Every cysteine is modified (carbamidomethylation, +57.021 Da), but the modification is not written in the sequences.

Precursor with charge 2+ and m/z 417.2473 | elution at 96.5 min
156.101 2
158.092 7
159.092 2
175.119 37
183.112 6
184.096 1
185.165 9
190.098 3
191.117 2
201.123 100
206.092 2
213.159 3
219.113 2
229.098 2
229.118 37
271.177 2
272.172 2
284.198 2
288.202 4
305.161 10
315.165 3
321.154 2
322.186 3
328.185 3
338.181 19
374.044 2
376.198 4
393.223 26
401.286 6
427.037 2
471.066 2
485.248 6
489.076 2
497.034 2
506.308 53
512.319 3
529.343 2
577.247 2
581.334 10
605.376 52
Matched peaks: y_1 (175.119); y_2 (322.186); y_3 (393.223); y_4 (506.308); y_5 (605.376); b_2 (229.118); b_3 (328.185); y_1-NH3 (158.092); y_2-NH3 (305.161); y_3-NH3 (376.198); a_2 (201.123); internal LV-CO (185.165); internal AF-CO (191.117); internal LV (213.159); internal AF (219.113); internal VLA (284.198)
Best match: DLVLAFR [confident, 99%]
PTMs: none; Elemental formula: C39H64N10O10; Calculated monoisotopic mass: 832.4807 Da; Bond coverage: 5 of 6; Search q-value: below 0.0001; Residues whose order the peaks leave open: D1-L2
Probably co-isolated: KGEMMFQILR, 3+, precursor 418.22. Ions: y_2 (288.202); b_3 (315.165); y_3 (401.286); y_4 (529.343); b_5 (577.247)

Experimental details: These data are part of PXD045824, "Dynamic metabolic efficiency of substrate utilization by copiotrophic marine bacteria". Species in the dataset: Alteromonas macleodii and Ruegeria pomeroyi DSS-3. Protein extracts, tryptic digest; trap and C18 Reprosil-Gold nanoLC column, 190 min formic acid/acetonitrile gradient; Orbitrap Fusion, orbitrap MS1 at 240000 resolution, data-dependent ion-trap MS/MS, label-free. Sample details: strain: DSS-3; material: cells; medium: acetate. Proteins were cut into peptides with trypsin. Source instrument: Orbitrap Fusion.